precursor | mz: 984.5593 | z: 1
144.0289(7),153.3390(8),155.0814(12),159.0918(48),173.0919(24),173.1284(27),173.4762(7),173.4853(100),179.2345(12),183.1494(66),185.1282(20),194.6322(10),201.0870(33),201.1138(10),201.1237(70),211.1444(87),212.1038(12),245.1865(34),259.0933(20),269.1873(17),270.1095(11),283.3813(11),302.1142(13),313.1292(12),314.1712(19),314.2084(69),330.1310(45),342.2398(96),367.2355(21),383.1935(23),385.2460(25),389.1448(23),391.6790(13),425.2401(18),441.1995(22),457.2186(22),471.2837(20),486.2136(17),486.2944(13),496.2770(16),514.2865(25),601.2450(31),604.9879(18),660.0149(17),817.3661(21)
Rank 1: SLLAEEPLL
ID confidence: 0.99
Modifications: none
Chemical formula: C45H77N9O15
Matched intensity: 38%
Cleavages seen: 6 of 8
Protein: BLOC-3 complex member HPS4 (HPS4, Q9NQG7)
Residues: 554-562
Protein's organism: Homo sapiens
Precursor neutral mass: 983.552 Da
Residues whose order the peaks leave open: S1-L2
Explained peaks: 342.2398 = y3; 201.1237 = b2; 314.2084 = b3; 330.1310 = internal-AEE; 245.1865 = y2; 173.1284 = a2; 385.2460 = b4; 514.2865 = b5; 367.2355 = b4-H2O; 471.2837 = y4; 314.1712 = internal-LAE; 496.2770 = b5-H2O; 486.2944 = a5

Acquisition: The sample was prepared from Homo sapiens. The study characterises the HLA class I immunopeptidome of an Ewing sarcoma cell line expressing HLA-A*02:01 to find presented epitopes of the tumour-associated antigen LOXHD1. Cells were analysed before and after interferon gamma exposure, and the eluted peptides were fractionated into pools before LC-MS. The peptides under study were measured in the absence of a protease digestion step. The experiment used Orbitrap Fusion as its mass spectrometer.